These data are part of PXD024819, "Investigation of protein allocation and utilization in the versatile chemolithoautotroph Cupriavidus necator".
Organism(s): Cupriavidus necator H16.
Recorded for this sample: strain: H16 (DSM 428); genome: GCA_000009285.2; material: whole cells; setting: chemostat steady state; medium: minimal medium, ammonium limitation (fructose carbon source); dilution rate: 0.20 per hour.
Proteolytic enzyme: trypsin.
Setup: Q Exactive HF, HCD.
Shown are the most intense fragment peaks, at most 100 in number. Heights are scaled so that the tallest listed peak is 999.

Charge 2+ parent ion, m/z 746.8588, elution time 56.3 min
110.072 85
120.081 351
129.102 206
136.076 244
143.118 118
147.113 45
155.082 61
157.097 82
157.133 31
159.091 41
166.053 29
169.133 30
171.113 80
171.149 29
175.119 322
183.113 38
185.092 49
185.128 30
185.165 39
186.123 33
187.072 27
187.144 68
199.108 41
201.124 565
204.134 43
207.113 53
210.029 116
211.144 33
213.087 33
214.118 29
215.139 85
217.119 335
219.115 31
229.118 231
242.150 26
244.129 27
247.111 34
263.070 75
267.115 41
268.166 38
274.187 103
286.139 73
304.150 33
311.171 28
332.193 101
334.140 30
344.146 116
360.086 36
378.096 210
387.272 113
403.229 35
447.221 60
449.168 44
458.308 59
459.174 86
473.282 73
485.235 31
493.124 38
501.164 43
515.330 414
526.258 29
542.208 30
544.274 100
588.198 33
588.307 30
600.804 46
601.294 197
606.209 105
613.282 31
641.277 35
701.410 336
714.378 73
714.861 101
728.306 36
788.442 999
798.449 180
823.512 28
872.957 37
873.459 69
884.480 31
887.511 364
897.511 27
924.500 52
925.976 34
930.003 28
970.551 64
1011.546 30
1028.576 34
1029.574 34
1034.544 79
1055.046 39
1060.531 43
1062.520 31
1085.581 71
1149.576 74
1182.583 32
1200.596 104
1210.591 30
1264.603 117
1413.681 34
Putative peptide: DLDDM[Oxidation]VSWGALVR
Probability correct: 99%
Mods: oxidation on M5 | Elemental formula: C64H101N17O22S | Error: +0.2 ppm | Explained intensity: 54% | Organism: Cupriavidus necator | Residues whose order the peaks leave open: D1-L2
Assignments:
int(AL-CO): 157.133
imm W: 159.091
y1: 175.119
int(AL): 185.128
a2: 201.124
int(M[Oxidation]V-CO): 219.115
b2: 229.118
int(GAL): 242.150
int(M[Oxidation]V): 247.111
int(DM[Oxidation]): 263.070
y2: 274.187
b3: 344.146
int(DDM[Oxidation]): 378.096
y3: 387.272
int(DM[Oxidation]VS): 449.168
y4: 458.308
b4: 459.174
y5: 515.330
b5-CH4SO: 542.208
b5-H2O: 588.198
b5: 606.209
b6-CH4SO: 641.277
y6: 701.410
p-CH4SO^2+: 714.861
b7-CH4SO: 728.306
y7: 788.442
y8: 887.511
y9-CH4SO: 970.551
y9: 1034.544
y10-CH4SO: 1085.581
y10: 1149.576
y11-CH4SO: 1200.596
y11: 1264.603